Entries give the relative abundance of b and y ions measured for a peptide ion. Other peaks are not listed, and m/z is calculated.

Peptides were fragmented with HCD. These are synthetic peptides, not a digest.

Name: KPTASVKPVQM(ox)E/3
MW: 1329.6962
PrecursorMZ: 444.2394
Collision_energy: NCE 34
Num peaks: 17
148.060 47 y1
226.155 24 b2
243.140 2 b5++
295.096 32 y2
327.203 5 b3
356.721 2 b7++
398.240 17 b4
405.248 11 b8++
423.154 3 y3
454.782 100 b9++
485.272 22 b5
518.811 24 b10++
584.340 53 b6
592.329 3 b11++
619.276 7 y5
712.435 16 b7
747.371 3 y6

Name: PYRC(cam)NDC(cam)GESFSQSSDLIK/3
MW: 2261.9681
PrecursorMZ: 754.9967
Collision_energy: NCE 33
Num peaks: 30
147.113 32 y1
260.197 25 y2
261.123 7 b2
346.153 8 b5++
373.281 20 y3
403.666 45 b6++
417.224 17 b3
483.681 13 b7++
488.308 11 y4
512.192 16 b8++
575.340 22 y5
576.714 35 b9++
620.229 30 b10++
662.372 57 y6
691.298 18 b5
693.764 4 b11++
737.280 4 b12++
790.430 23 y7
806.325 74 b6
877.463 100 y8
945.854 8 b16++
966.356 13 b7
1001.933 4 y17++
1023.377 34 b8
1083.465 4 y18++
1111.563 35 y10
1152.420 36 b9
1239.452 20 b10
1297.627 7 y12
1386.520 8 b11

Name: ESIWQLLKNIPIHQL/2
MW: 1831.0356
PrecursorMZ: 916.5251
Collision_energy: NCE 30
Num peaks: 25
132.102 6 y1
217.082 13 b2
260.160 18 y2
330.166 22 b3
397.219 87 y3
510.303 7 y4
516.245 16 b4
607.356 100 y5
644.304 17 b5
720.440 14 y6
751.946 16 y12++
757.388 23 b6
786.948 20 b13++
834.483 17 y7
850.978 20 b14++
870.472 13 b7
962.578 35 y8
1075.662 26 y9
1112.610 13 b9
1188.746 21 y10
1225.694 36 b10
1316.805 11 y11
1322.747 6 b11
1435.831 17 b12
1502.884 9 y12

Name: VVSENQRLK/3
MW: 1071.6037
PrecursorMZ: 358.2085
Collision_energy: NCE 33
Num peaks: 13
147.113 38 y1
199.144 9 b2
260.197 6 y2
329.703 8 y5++
394.225 5 y6++
415.219 5 b4
416.298 14 y3
437.741 31 y7++
487.275 3 y8++
544.357 31 y4
658.399 100 y5
787.442 30 y6
874.474 52 y7

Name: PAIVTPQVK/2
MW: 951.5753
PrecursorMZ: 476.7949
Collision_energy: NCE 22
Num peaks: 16
147.113 6 y1
169.097 100 b2
246.181 3 y2
282.181 56 b3
374.240 1 y3
381.250 22 b4
392.750 7 y7++
428.269 1 y8++
471.293 26 y4
482.297 11 b5
572.340 41 y5
671.409 62 y6
707.409 3 b7
784.493 65 y7
806.477 3 b8
855.530 23 y8

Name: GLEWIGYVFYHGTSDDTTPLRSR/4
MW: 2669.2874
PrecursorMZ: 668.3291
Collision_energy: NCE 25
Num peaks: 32
171.113 17 b2
175.119 1 y1
300.155 12 b3
314.698 1 y5++
415.746 6 y7++
473.259 3 y8++
481.571 1 y13+++
486.235 13 b4
535.925 2 y14+++
574.289 1 y10++
584.948 9 y15+++
599.319 10 b5
617.971 11 y16+++
624.813 1 y11++
628.389 1 y5
653.323 8 y12++
656.340 2 b6
672.325 11 y17+++
691.333 100 y18+++
721.853 8 y13++
729.027 44 y19+++
791.054 21 y20+++
803.384 7 y14++
803.722 1 b21+++
834.068 9 y21+++
876.919 9 y15++
918.472 1 b8
926.453 4 y16++
945.511 1 y8
1007.984 1 y17++
1036.495 9 y18++
1093.037 2 y19++

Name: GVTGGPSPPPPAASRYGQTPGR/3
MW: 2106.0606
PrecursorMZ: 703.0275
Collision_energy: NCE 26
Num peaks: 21
157.097 5 b2
175.119 1 y1
258.145 4 b3
315.166 1 b4
372.188 11 b5
469.241 1 b6
511.262 1 y9++
546.781 1 y10++
556.273 8 b7
582.299 1 y11++
630.826 2 y12++
653.325 1 b8
679.352 8 y13++
727.879 25 y14++
776.405 100 y15++
819.921 14 y16++
868.447 60 y17++
896.958 18 y18++
925.469 19 y19++
966.982 1 b21++
975.993 6 y20++

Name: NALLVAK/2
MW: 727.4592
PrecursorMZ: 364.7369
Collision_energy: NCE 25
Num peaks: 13
147.113 18 y1
186.087 33 b2
215.655 2 y4++
218.150 49 y2
272.197 5 y5++
299.171 17 b3
307.715 1 y6++
317.218 47 y3
412.255 2 b4
430.302 100 y4
511.324 1 b5
543.386 98 y5
614.424 32 y6

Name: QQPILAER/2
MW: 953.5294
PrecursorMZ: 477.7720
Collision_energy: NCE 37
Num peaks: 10
175.119 23 y1
257.124 5 b2
304.162 4 y2
349.713 4 y6++
354.177 1 b3
375.199 16 y3
488.283 37 y4
601.367 16 y5
698.420 100 y6
826.478 1 y7

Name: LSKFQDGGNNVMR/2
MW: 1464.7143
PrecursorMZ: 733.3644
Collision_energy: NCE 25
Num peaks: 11
175.119 15 y1
306.159 12 y2
476.287 38 b4
633.306 99 y11++
633.314 99 y5
676.822 22 y12++
719.372 72 b6
747.357 100 y7
862.384 72 y8
990.442 91 y9
1137.511 99 y10

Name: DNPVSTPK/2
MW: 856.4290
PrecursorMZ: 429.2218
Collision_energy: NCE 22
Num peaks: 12
147.113 1 y1
230.077 40 b2
244.166 5 y2
314.687 100 y6++
327.130 2 b3
345.213 4 y3
371.708 3 y7++
426.198 2 b4
432.245 13 y4
513.230 1 b5
531.314 7 y5
628.366 98 y6